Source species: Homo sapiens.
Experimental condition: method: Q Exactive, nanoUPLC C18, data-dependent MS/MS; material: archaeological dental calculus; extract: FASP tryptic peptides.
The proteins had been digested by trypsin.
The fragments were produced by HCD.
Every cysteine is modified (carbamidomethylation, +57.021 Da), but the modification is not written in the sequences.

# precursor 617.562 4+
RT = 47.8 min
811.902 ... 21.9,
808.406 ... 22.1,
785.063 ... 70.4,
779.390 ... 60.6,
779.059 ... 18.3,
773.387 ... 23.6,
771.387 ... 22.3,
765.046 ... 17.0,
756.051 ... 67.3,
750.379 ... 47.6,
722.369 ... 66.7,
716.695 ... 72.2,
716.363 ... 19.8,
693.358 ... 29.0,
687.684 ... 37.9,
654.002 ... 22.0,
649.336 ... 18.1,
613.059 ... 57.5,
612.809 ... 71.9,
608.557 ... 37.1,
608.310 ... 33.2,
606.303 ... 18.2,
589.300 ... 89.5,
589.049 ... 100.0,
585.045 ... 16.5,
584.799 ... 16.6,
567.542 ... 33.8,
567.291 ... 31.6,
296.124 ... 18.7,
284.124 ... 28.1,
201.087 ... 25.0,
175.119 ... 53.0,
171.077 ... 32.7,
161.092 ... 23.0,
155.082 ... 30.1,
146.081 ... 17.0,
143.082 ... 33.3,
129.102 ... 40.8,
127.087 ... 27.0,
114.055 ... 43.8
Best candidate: [Carbamyl]-ASTSTTIRSHSSSRRGFSANSAR, probability 60%
Measured neutral mass: 2466.219 Da
Annotation:
y1: 175.12
y19(3+): 693.36
y20(3+): 722.37
y21(3+): 756.05
y21(4+): 567.29
y22(3+): 785.06
y22(4+): 589.05
b22(3+): 765.05
precursor-18(4+): 613.06
y21(4+) 13C: 567.54
y22(4+) 13C: 589.30